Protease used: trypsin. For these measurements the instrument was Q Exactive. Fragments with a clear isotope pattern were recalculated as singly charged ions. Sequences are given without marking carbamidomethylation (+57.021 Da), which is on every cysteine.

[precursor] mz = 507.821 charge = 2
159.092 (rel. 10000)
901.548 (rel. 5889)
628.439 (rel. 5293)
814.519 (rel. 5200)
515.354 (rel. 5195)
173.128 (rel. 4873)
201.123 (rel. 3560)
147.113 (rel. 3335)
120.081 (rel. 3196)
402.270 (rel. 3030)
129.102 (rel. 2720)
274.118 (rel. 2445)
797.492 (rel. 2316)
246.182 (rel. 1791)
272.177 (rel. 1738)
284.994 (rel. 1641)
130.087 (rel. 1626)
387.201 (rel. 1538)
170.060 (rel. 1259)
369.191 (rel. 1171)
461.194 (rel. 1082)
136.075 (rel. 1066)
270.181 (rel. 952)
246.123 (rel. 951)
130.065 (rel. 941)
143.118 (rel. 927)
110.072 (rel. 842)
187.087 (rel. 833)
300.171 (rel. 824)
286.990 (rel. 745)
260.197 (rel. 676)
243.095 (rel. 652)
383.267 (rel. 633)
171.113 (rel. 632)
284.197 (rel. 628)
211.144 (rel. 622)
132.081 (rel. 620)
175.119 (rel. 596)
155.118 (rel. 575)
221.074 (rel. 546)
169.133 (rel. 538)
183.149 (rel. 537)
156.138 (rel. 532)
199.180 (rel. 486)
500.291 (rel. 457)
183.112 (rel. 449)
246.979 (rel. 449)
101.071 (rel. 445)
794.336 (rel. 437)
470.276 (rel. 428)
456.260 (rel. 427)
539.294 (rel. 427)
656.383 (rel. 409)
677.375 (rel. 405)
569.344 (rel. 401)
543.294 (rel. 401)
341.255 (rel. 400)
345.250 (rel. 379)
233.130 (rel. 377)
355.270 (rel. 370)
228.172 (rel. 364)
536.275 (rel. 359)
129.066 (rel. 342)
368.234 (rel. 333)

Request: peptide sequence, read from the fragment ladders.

At charge 2+, a precursor m/z of 507.821 gives a neutral mass of 1013.627 Da.

Starting from water plus a proton (19.018), the y series reads from the C-terminus:
y1 147.113: +128.095 = K
y2 246.182: +99.069 = V
y3 345.250: +99.068 = V
y4 402.270: +57.020 = G
y5 515.354: +113.084 = L/I
y6 628.439: +113.085 = L/I
y7 814.519: +186.080 = W
y8 901.548: +87.029 = S
Step from the final y ion to the whole peptide (MH+): 113.09 = L/I

Start at 1.007 (a proton) and follow the b series from the N-terminus:
b2 201.123: +200.116 = a gap, perhaps L/I + S, or T + V
b3 387.201: +186.078 = W
b4 500.291: +113.090 = L/I

This spectrum was matched to LSWLIGVVK, which has a computed mass of 1013.627 Da. Telling L from I takes more than these masses.

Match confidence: confident
Fragment assignments: y1-H2O 129.102, y1-NH3 130.087, int. IG-CO 143.118, y1 147.113, immonium W 159.092, int. IG 171.113, a2 173.128, b2-H2O 183.112, b2 201.123, y2-H2O 228.172, int. SW-CO 246.123, y2 246.182, int. IGV 270.181, int. WL-CO 272.177, int. SW 274.118, int. LIG 284.197, int. WL 300.171, y3 345.250, b3-H2O 369.191, int. LIGV 383.267, b3 387.201, y4 402.270, int. WLIG 470.276, b4 500.291, y5 515.354, y6 628.439, y7-NH3 797.492, y7 814.519, y8 901.548